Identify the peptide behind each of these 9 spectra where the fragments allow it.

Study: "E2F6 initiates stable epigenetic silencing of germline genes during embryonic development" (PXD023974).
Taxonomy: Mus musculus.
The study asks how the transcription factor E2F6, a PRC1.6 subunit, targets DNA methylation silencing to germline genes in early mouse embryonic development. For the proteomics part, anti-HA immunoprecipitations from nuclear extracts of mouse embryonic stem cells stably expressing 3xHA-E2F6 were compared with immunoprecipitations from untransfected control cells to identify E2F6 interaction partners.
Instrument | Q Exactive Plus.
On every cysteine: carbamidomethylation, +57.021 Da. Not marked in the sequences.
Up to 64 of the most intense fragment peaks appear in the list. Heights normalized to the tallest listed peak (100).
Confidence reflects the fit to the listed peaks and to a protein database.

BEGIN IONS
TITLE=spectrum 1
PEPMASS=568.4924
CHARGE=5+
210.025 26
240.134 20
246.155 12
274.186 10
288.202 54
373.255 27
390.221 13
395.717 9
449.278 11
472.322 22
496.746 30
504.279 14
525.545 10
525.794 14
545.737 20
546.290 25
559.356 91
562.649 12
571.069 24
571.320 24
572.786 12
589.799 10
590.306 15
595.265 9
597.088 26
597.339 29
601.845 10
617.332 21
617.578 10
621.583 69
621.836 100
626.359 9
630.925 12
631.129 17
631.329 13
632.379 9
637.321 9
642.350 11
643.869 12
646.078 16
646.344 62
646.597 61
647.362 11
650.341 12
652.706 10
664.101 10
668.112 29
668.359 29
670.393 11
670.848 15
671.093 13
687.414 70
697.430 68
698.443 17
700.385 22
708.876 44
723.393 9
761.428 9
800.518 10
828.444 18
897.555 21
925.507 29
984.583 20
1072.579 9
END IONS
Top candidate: no peptide assigned

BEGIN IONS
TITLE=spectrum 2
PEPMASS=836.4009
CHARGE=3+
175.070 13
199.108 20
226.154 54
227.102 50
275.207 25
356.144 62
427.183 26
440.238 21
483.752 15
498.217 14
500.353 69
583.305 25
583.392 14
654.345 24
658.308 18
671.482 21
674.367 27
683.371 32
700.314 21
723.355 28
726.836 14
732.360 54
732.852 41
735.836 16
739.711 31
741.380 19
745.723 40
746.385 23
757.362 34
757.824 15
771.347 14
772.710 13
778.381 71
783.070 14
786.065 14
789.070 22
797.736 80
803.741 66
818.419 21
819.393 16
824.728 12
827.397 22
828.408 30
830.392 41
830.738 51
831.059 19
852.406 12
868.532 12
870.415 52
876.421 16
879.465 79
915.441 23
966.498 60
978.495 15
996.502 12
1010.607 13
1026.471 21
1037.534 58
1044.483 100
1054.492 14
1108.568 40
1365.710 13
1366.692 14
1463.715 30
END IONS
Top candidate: SSPKEEVASEPEEAASPTT(+79.97)PKKK [good]
Assignments:
175.070: b2
199.108: PT internal
226.154: PK internal
227.102: EP internal
275.207: y2
356.144: EPE internal
427.183: PEEA internal
440.238: y7^2
483.752: y8^2
498.217: PEEAA internal
500.353: y4
583.305: PKEEV internal
583.392: y5-H3PO4
654.345: PKEEVA internal
658.308: b6
683.371: y13-H3PO4^2
700.314: b13^2
723.355: y13-H2O^2
726.836: b14-H2O^2
732.360: y13^2
732.852: y13^2 isotope
735.836: b14^2
757.362: b7
771.347: b15^2
778.381: y21^3
803.741: parent-H3PO4^3
828.408: b8
830.392: parent-H2O^3
830.738: parent-H2O^3 isotope
831.059: parent-H2O^3 2nd isotope
868.532: y8-H3PO4
879.465: y7
915.441: b9
966.498: y8
1010.607: y10-H3PO4
1026.471: b10-H2O
1037.534: y9
1044.483: b10
1054.492: y19^2
1108.568: y10
1463.715: y13

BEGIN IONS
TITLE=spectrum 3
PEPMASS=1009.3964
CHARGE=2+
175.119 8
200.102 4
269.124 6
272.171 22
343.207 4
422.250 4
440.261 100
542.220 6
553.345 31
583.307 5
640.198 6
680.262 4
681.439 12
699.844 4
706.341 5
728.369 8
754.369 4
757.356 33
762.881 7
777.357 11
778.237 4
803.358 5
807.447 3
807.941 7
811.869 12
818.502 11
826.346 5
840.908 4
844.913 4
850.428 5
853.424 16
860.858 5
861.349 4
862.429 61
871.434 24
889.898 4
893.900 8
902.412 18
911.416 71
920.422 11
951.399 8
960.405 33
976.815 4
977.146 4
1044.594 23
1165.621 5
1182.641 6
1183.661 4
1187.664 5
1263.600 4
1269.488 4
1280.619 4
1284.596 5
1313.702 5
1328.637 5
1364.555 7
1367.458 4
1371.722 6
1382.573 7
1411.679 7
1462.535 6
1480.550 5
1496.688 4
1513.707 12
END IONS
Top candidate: AQS(+79.97)GTDS(+79.97)S(+79.97)PEHKIPAPR [good]
Assignments:
175.119: y1
200.102: b2
269.124: b3-H3PO4
272.171: y2
343.207: y3
422.250: y4-H2O
440.261: y4
542.220: b6-H3PO4
553.345: y5
640.198: b6
681.439: y6
777.357: y14-H3PO4^2
818.502: y7
826.346: y14^2
860.858: y15-H3PO4^2
861.349: y15-H3PO4^2 isotope
960.405: parent-H3PO4^2
1044.594: y9
1280.619: y11-H3PO4
1367.458: b12-H3PO4
1480.550: b13-H3PO4
1496.688: y13-H3PO4

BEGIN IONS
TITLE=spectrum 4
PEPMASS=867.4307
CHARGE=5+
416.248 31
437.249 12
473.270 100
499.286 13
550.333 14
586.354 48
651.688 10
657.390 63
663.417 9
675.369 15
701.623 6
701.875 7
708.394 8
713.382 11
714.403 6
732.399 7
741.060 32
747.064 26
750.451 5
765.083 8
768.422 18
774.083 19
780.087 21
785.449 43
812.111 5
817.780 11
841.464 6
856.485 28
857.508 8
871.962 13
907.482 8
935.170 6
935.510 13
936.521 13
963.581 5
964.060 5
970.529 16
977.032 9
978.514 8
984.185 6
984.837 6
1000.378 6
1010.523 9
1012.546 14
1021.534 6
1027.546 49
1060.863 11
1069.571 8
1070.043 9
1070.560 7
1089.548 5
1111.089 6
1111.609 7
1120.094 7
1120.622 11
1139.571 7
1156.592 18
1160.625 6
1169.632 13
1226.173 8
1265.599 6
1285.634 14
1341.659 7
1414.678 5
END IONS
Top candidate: TVVHLLSGKS(+79.97)PKKSAEPLANTVLAS(+79.97)ETEEEGNAQALGPTAK [tentative] / TVVHLLSGKSPKKS(+79.97)AEPLANTVLAS(+79.97)ETEEEGNAQALGPTAK [speculative] / TVVHLLSGKS(+79.97)PKKSAEPLANTVLASET(+79.97)EEEGNAQALGPTAK [speculative]
Assignments for the first candidate:
416.248: y4
437.249: b4
473.270: y5
550.333: b5
586.354: y6
651.688: b18^3
657.390: y7
663.417: b6
675.369: b19^3
713.382: b20^3
747.064: b21^3
750.451: b7
768.422: y8-NH3
780.087: b22^3
785.449: y8
817.780: b23^3
841.464: b24^3
856.485: y9
871.962: b16^2
970.529: y10
977.032: b18^2
1010.523: y11-NH3
1012.546: b19^2
1027.546: y11
1069.571: b20^2
1111.089: b21-H2O^2
1111.609: b21-H2O^2 isotope
1120.094: b21^2
1139.571: y12-NH3
1156.592: y12
1160.625: b22-H2O^2
1169.632: b22^2
1226.173: b23^2
1285.634: y13
1414.678: y14

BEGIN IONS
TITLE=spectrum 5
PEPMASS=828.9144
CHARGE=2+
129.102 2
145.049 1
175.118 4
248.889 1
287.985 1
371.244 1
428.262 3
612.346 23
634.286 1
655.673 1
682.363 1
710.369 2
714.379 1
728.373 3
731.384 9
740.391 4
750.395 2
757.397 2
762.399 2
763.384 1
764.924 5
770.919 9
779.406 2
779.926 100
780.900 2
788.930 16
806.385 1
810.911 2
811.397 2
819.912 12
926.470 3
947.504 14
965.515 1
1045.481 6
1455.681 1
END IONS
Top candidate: not identified

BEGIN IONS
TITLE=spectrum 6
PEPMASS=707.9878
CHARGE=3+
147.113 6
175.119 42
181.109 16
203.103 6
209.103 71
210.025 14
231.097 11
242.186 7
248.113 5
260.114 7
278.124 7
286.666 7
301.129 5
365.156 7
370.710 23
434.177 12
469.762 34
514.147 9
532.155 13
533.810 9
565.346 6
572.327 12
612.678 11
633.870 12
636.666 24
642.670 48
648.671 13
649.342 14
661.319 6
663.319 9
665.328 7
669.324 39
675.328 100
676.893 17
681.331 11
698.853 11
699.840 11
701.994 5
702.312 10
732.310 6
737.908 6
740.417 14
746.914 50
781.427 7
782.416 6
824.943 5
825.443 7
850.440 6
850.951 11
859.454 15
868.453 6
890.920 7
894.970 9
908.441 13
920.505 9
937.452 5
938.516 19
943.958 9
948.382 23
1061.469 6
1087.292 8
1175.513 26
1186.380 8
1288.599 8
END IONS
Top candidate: HAS(+79.97)SS(+79.97)PESLKPTPAPGSRR [fair] / HASS(+79.97)S(+79.97)PESLKPTPAPGSRR [speculative]
Assignments for the first candidate:
175.119: y1
181.109: a2
209.103: b2
242.186: LK internal
278.124: b3-H3PO4
286.666: y5^2
365.156: b4-H3PO4
370.710: y7^2
469.762: y9^2
532.155: b5-H3PO4
533.810: y10^2
572.327: y5
633.870: y12^2
675.328: parent-H3PO4^3
702.312: parent-NH3^3
737.908: y14-H2O^2
740.417: y7
746.914: y14^2
781.427: y15-H3PO4^2
824.943: y16-H3PO4^2
825.443: y16-H3PO4^2 isotope
908.441: y17-H3PO4^2
920.505: y9-H2O
938.516: y9
943.958: y18-H3PO4^2
1061.469: parent^2

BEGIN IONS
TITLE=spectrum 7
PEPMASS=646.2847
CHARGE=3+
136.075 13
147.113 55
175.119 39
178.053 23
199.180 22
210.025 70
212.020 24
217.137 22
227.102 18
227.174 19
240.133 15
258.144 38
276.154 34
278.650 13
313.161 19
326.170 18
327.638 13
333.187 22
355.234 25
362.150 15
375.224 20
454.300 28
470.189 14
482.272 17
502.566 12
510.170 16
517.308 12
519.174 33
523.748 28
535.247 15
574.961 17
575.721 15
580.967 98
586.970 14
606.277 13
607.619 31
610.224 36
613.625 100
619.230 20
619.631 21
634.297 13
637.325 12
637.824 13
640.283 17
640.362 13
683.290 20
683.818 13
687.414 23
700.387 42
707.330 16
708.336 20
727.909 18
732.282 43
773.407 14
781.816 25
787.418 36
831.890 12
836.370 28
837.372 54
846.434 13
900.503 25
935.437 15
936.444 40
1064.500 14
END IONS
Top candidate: S(+79.97)SRRSS(+79.97)SELSPEVVEK [speculative] / SS(+79.97)RRSS(+79.97)SELSPEVVEK [speculative] / SSRRS(+79.97)S(+79.97)SELSPEVVEK [speculative] / S(+79.97)SRRS(+79.97)SSELSPEVVEK [speculative]
Assignments for the first candidate:
147.113: y1
227.102: PE internal
258.144: y2-H2O
276.154: y2
278.650: b5-H3PO4^2
313.161: b3-H3PO4
326.170: PEV internal
327.638: b5^2
362.150: b6-H3PO4^2
375.224: y3
470.189: b8-H3PO4^2
510.170: b8-H2O^2
519.174: b8^2
575.721: b9^2
610.224: b10-H2O^2
613.625: parent-H3PO4^3
619.230: b10^2
640.283: parent-H2O^3
683.290: b12-H3PO4^2
700.387: y6
732.282: b12^2
781.816: b13^2
787.418: y7
900.503: y8

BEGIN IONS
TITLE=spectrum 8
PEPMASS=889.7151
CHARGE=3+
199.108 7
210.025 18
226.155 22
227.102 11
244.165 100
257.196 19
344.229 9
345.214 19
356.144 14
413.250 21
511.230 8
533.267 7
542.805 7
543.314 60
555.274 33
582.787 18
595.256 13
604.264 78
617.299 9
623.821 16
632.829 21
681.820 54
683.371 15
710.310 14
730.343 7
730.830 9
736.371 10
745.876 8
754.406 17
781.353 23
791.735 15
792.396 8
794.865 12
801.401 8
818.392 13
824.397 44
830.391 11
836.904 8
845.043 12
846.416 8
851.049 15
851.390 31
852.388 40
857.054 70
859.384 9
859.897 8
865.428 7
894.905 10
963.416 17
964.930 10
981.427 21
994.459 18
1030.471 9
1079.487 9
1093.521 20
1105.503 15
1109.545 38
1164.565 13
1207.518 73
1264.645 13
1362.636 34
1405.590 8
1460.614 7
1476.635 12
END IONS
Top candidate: KKSS(+79.97)PKEEVAS(+79.97)EPEEAAS(+79.97)PTTPK [good] / KKS(+79.97)SPKEEVAS(+79.97)EPEEAAS(+79.97)PTTPK [speculative]
Assignments for the first candidate:
199.108: PT internal
226.155: y2-H2O
227.102: EP internal
244.165: y2
257.196: b2
344.229: b3
345.214: y3
356.144: EPE internal
413.250: b4-H3PO4
511.230: b4
543.314: y5
555.274: y11-H3PO4^2
582.787: b10^2
595.256: y11-H2O^2
604.264: y11^2
617.299: b11-H3PO4^2
681.820: b12-H3PO4^2
683.371: y7-H3PO4
710.310: y6
730.343: b13-H3PO4^2
736.371: b6
754.406: y8-H3PO4
781.353: y7
794.865: b14-H3PO4^2
852.388: y8
857.054: parent-H3PO4^3
859.384: b15-H3PO4^2
859.897: b15-H3PO4^2 isotope
865.428: b7
894.905: b16-H3PO4^2
963.416: y9-H2O
981.427: y9
994.459: b8
1093.521: b9
1109.545: y11-H3PO4
1164.565: b10
1207.518: y11
1362.636: b12-H3PO4
1405.590: y13-H3PO4
1460.614: b12
1476.635: y14-H3PO4

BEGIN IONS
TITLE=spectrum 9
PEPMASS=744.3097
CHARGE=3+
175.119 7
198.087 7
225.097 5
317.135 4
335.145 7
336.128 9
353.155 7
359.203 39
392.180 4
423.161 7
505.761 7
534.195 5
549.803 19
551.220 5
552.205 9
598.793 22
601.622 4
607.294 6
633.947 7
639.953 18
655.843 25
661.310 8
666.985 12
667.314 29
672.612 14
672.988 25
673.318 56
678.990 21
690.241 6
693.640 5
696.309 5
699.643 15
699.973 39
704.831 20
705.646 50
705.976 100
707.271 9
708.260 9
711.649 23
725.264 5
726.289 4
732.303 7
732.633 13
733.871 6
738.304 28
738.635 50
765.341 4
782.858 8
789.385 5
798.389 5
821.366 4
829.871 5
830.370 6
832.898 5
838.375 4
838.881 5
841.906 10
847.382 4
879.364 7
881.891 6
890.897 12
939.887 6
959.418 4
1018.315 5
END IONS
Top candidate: QSHSESS(+79.97)PDGEVKSRT(+79.97)PSR [tentative] / QSHSESS(+79.97)PDGEVKS(+79.97)RTPSR [speculative] / QSHSES(+79.97)SPDGEVKSRT(+79.97)PSR [speculative]
Assignments for the first candidate:
175.119: y1
198.087: b2-H2O
225.097: SH internal
335.145: b3-H2O
336.128: b3-NH3
353.155: b3
359.203: y3
392.180: y6^2
423.161: b4-NH3
505.761: y8^2
549.803: y10-H3PO4^2
551.220: b5-H2O
552.205: b5-NH3
598.793: y10^2
655.843: y12-H3PO4^2
672.612: y17^3
696.309: y5
704.831: y12^2
711.649: parent-H3PO4^3
738.304: parent-H2O^3
738.635: parent-NH3^3
765.341: y6-H2O
782.858: y14-H3PO4^2
847.382: y15-H3PO4^2
890.897: y16-H3PO4^2
939.887: y16^2
959.418: y17-H3PO4^2
1018.315: b9-NH3